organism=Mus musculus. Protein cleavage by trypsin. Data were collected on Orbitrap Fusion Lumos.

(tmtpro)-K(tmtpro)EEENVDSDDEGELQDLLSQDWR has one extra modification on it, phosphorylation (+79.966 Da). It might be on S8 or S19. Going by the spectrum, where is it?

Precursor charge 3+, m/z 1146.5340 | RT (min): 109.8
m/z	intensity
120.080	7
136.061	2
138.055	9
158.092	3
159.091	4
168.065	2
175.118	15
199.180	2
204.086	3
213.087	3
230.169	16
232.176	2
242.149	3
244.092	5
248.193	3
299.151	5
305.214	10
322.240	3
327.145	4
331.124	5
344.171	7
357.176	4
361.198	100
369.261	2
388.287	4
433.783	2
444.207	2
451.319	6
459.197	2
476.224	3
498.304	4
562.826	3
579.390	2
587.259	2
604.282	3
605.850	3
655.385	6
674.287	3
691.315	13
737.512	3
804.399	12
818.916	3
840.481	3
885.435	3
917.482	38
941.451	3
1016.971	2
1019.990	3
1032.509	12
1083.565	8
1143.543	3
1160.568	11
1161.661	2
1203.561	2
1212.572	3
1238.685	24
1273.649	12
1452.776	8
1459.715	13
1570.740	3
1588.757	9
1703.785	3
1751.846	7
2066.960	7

The observation of y5 at 691.315, y7 at 917.482 and y12 at 1459.715 is consistent with S8 and inconsistent with S19. Answer: S8 ((tmtpro)-K(tmtpro)EEENVDS(ph)DDEGELQDLLSQDWR).

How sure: almost certain, 99%
Interpreted peaks:
| m/z | ion |
|---|---|
| 158.092 | y1-17 |
| 159.091 | W immonium |
| 175.118 | y1 |
| 242.149 | int. LQ |
| 244.092 | int. EN |
| 305.214 | tag ion |
| 331.124 | int. SQD |
| 344.171 | y2-17 |
| 357.176 | int. LQD |
| 361.198 | y2 |
| 369.261 | b1^2+ |
| 433.783 | b2^2+ |
| 444.207 | int. LSQD |
| 459.197 | y3-17 |
| 476.224 | y3 |
| 498.304 | b3^2+ |
| 562.826 | b4^2+ |
| 587.259 | y4-17 |
| 604.282 | y4 |
| 674.287 | y5-17 |
| 691.315 | y5 |
| 737.512 | b1 |
| 804.399 | y6 |
| 818.916 | b9-98^2+ |
| 917.482 | y7 |
| 1032.509 | y8 |
| 1143.543 | y9-17 |
| 1160.568 | y9 |
| 1238.685 | b5 |
| 1273.649 | y10 |
| 1452.776 | b7 |
| 1459.715 | y12 |
| 1570.740 | y13-18 |
| 1588.757 | y13 |
| 1703.785 | y14 |
| 1751.846 | b10-98 |
| 2066.960 | b13-98 |